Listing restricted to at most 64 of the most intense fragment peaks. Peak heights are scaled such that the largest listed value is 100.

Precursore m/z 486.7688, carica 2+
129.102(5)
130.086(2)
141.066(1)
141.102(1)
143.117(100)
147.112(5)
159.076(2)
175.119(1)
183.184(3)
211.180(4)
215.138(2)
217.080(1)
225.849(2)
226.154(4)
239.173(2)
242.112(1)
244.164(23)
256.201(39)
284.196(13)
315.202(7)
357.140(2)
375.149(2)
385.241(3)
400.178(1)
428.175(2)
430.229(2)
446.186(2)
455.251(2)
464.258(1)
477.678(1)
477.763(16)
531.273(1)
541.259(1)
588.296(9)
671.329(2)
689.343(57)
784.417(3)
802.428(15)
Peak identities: 129.10 = y1-H2O, 130.09 = y1-NH3, 141.07 = int. TG-H2O, 143.12 = a1, 147.11 = y1, 159.08 = int. TG, 215.14 = int. LT, 217.08 = int. TD, 226.15 = y2-H2O, 244.16 = y2, 256.20 = a2, 284.20 = b2, 315.20 = y3, 375.15 = int. TGTD, 385.24 = b3, 430.23 = y4, 477.76 = parent-H2O(2+), 531.27 = y5, 588.30 = y6, 671.33 = y7-H2O, 689.34 = y7, 784.42 = y8-H2O, 802.43 = y8
Sequences that fit:
  (+57.02)-ILTGTDAPK, 0.85
Modified residues: carbamidomethylation on the N-terminus | Molecular formula: C42H73N11O15 | Calculated monoisotopic mass: 971.5288 Da | Explained intensity: 92% | Bond coverage: 8 of 8 | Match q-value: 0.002 | From protein: SWI/SNF-related matrix-associated actin-dependent regulator of chromatin subfamily A member 4 (SMARCA4, P51532) | Observed mass: 971.523 Da | Order not fixed by the main ion series: none

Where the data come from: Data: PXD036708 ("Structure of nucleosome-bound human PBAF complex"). Sampled organism(s): Homo sapiens. The sample: strain: Expi293F; material: purified recombinant PBAF complex bound to acetylated nucleosome; treatment: DSS cross-linking with ADP-BeF3. Digestion was done with trypsin. Spectra were acquired by HCD fragmentation; the instrument was Q Exactive.